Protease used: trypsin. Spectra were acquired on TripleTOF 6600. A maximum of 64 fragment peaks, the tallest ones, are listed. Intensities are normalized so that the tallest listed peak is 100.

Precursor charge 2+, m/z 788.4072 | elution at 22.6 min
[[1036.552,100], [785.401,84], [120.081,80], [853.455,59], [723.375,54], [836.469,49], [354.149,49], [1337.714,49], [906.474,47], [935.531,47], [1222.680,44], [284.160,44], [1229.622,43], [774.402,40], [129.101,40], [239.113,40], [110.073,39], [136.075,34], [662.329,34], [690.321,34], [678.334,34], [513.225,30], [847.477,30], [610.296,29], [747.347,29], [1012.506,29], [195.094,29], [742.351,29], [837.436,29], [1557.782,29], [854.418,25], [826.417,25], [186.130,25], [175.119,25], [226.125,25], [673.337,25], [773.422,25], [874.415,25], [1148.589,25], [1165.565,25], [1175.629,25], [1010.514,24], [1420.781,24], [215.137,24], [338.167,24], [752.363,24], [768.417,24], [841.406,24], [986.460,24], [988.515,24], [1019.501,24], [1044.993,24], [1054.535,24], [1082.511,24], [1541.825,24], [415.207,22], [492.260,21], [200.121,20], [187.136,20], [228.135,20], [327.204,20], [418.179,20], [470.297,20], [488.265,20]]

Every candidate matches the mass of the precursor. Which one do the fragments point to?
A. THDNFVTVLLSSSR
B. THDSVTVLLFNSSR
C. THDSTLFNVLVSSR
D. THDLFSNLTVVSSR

B, peptide THDSVTVLLFNSSR. Counting the matched b and y ions gives 4 for A, 9 for B, 4 for C and 4 for D.

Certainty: firm, 99%
Peak annotations: 175.119 y1, 610.296 y5, 723.375 y6, 836.469 y7, 935.531 y8, 1222.680 y11, 1337.714 y12, 239.113 b2, 853.455 b8, 110.073 imm. H, 120.081 imm. F